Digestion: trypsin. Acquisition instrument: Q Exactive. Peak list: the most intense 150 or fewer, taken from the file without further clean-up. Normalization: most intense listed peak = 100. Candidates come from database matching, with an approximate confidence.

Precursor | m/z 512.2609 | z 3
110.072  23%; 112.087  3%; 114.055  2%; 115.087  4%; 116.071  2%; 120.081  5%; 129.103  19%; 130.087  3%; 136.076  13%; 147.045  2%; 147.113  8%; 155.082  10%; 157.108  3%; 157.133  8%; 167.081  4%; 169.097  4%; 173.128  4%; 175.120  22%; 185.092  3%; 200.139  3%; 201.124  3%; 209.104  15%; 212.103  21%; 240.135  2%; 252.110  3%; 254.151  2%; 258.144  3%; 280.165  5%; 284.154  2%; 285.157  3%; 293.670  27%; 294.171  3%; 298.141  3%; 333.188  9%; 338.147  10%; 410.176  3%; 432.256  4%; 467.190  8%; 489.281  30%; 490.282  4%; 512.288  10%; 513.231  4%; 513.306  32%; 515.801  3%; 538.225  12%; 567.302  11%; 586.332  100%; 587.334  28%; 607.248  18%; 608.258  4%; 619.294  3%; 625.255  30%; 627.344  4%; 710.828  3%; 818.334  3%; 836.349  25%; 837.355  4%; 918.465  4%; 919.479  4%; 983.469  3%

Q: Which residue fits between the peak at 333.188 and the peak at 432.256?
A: A gap of 99.068 fits valine (V), residue mass 99.068.

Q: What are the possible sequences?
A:
1. AHEEASPNLPGVSAR	0.99

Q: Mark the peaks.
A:
586.332	y(6)
489.281	y(5)
625.255	b(6)
587.334	y(6) 13C
293.670	y(6)++
836.349	b(8)
110.072	imm. H
175.120	y(1)
212.103	internal PN
607.248	b(6)-H2O
209.104	b(2)
538.225	b(5)
338.147	b(3)
155.082	internal PG
333.188	y(3)
467.190	b(4)
608.258	b(6)-H2O 13C
490.282	y(5) 13C
837.355	b(8) 13C
432.256	y(4)
167.081	internal SP-H2O
157.108	y(1)-H2O
258.144	internal VSA
112.087	imm. R-NH3
818.334	b(8)-H2O
294.171	y(6)++ 13C
285.157	y(6)-NH3++
185.092	internal SP
254.151	internal PGV
240.135	internal VSA-H2O

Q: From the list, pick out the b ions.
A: b2, b3, b4, b5, b6 and b8.